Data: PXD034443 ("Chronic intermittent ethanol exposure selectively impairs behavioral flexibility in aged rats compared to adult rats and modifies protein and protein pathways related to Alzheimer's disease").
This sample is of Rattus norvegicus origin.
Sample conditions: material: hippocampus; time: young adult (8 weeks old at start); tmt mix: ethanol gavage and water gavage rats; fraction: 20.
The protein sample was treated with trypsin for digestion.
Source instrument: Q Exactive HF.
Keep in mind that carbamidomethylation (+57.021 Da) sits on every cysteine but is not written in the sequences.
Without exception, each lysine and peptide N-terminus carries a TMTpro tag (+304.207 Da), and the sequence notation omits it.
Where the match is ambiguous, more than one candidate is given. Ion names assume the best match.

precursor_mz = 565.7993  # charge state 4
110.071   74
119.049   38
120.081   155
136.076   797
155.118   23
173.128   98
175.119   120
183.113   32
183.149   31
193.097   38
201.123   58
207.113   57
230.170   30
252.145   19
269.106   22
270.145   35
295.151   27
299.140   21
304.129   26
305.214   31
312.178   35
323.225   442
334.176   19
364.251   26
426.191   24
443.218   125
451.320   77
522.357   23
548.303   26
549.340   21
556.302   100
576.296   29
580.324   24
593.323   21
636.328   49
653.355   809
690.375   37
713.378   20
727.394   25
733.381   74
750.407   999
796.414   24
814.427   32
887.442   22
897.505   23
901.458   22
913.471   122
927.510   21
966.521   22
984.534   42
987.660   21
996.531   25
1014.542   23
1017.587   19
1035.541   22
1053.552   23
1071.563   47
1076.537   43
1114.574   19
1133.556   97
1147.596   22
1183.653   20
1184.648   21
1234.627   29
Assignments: 175.12 [y1 +R]; 312.18 [y2 +H]; 443.22 [y3 +M]; 556.30 [y4 +I]; 653.36 [y5 +P]; 750.41 [y6 +P]; 913.47 [y7 +Y]; 1076.54 [y8 +Y]; 1133.56 [y9 +G]; 927.51 [b6]; 1014.54 [b7 +S]; 1184.65 [b9 +LG]; 295.15 [y2-NH3]; 426.19 [y3-NH3]; 270.15 [y4-NH3 2+]; 636.33 [y5-NH3]; 733.38 [y6-NH3]; 996.53 [b7-H2O]; 173.13 [internal SL-CO]; 183.11 [internal SL-H2O]; 201.12 [internal SL]; 269.11 [internal MH]; 334.18 [internal LGY]; 576.30 [internal PPIMH]; 110.07 [imm(H)]; 120.08 [imm(F)]; 136.08 [imm(Y)]; 305.21 [whole tag]
Rank 1: LSSFSTSLGYYPPIMHR - 0.99
Modified residues: only the fixed ones; Chemical formula: C98[13C]7H159N23[15N]2O28S; Calculated monoisotopic mass: 2259.1683 Da; Error: -0.1 ppm; Matched intensity: 74%; Bond coverage: 11 of 16; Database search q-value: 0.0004; Residues the ladder does not order: L1-T6